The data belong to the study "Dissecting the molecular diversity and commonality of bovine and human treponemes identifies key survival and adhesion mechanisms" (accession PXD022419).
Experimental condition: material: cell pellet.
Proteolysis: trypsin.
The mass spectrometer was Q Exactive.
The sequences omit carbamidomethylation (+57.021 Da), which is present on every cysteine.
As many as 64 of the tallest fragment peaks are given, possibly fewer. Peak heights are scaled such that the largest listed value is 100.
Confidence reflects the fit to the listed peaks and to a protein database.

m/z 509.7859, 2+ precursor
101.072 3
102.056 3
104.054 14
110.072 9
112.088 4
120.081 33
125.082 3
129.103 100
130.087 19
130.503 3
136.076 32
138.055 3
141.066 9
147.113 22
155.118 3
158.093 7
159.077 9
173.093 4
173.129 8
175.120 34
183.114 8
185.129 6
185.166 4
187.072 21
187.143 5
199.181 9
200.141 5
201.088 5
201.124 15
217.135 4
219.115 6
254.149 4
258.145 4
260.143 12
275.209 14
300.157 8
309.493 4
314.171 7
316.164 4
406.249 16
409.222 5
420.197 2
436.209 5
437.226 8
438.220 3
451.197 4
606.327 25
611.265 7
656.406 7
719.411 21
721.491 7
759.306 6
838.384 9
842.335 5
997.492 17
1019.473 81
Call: ADIIAEMKK
Confidence: 0.99
Modifications: none | Elemental formula: C44H79N11O14S | Calculated monoisotopic mass: 1017.5529 Da | Precursor mass error: +4.3 ppm | Intensity explained: 40% | Bonds covered: 6 of 8 | Residues whose order the peaks leave open: A1-D2, A5-E6
Interpreted peaks:
101.072 3 ?
102.056 3 imm(E)
104.054 14 imm(M)
110.072 9 ?
112.088 4 ?
120.081 33 ?
125.082 3 ?
129.103 100 y1-H2O
130.087 19 y1-NH3
130.503 3 ?
136.076 32 ?
138.055 3 ?
141.066 9 ?
147.113 22 y1
155.118 3 ?
158.093 7 ?
159.077 9 a2
173.093 4 ?
173.129 8 ?
175.120 34 ?
183.114 8 ?
185.129 6 ?
185.166 4 ?
187.072 21 b2
187.143 5 ?
199.181 9 ?
200.141 5 ?
201.088 5 ?
201.124 15 ?
217.135 4 ?
219.115 6 ?
254.149 4 ?
258.145 4 ?
260.143 12 ?
275.209 14 y2
300.157 8 b3
309.493 4 ?
314.171 7 internal IAE
316.164 4 ?
406.249 16 y3
409.222 5 ?
420.197 2 ?
436.209 5 ?
437.226 8 ?
438.220 3 ?
451.197 4 ?
606.327 25 y5
611.265 7 ?
656.406 7 ?
719.411 21 y6
721.491 7 ?
759.306 6 ?
838.384 9 ?
842.335 5 ?
997.492 17 ?
1019.473 81 ?